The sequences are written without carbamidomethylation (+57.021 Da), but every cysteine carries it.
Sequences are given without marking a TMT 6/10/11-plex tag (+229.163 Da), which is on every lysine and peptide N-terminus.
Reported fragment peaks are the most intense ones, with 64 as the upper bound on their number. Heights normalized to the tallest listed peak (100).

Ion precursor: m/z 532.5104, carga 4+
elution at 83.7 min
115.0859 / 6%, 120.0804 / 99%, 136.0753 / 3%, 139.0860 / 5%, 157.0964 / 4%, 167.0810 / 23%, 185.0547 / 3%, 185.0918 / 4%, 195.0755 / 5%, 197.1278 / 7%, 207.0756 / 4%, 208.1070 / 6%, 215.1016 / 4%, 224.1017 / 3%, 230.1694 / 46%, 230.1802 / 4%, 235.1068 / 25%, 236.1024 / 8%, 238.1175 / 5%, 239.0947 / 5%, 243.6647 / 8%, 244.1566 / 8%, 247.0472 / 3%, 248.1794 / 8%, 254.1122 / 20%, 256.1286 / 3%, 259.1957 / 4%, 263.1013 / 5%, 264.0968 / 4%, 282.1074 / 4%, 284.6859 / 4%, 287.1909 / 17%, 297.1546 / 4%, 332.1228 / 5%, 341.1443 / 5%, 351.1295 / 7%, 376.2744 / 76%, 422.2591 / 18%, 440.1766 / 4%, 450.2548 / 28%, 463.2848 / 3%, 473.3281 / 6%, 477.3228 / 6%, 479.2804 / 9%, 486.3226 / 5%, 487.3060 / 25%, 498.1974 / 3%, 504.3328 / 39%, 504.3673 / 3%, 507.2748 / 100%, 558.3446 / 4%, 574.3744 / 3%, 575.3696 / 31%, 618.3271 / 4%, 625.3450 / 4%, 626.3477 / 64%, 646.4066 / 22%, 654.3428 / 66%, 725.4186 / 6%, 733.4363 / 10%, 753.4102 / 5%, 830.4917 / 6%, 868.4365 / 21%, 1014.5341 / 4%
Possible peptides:
- GYGFVDFDS[+79.9663]PSAAQK, probability 0.99
Calculated monoisotopic mass: 2126.0127 Da
Precursor error: -0.1 ppm
Intensity explained: 83%
Backbone bonds with an ion: 12 of 14
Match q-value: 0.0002
Neutral mass: 2126.012 Da
Residues whose order the peaks leave open: F7-S9
Labelled peaks:
376.27,y1
504.33,y2
575.37,y3
646.41,y4
733.44,y5
830.49,y6
287.19,b1
450.25,b2
507.27,b3
654.34,b4
753.41,b5
868.44,b6
486.32,y2-H2O
487.31,y2-NH3
244.16,y2-NH3^2
558.34,y3-NH3
1014.53,y8-H3PO4
259.20,a1
422.26,a2
479.28,a3
626.35,a4
725.42,a5
157.10,internal-PS-CO
167.08,internal-PS-H2O
185.09,internal-PS
215.10,internal-VD
235.11,internal-DF-CO
238.12,internal-PSA-H2O
256.13,internal-PSA
263.10,internal-DF
120.08,immonium F
136.08,immonium Y
230.17,whole tag

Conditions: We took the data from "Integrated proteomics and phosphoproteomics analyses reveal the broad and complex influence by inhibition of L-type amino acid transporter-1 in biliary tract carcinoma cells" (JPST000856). The sample was sourced from Homo sapiens. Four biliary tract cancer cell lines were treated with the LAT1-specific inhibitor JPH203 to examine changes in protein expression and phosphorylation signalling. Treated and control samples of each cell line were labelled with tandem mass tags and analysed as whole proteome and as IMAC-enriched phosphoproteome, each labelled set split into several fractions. Sample details: strain: HuCCT1; material: biliary tract cancer cells; extract: IMAC phosphopeptide enrichment. Enzyme used for proteolysis: trypsin. The instrument in this experiment was Q Exactive.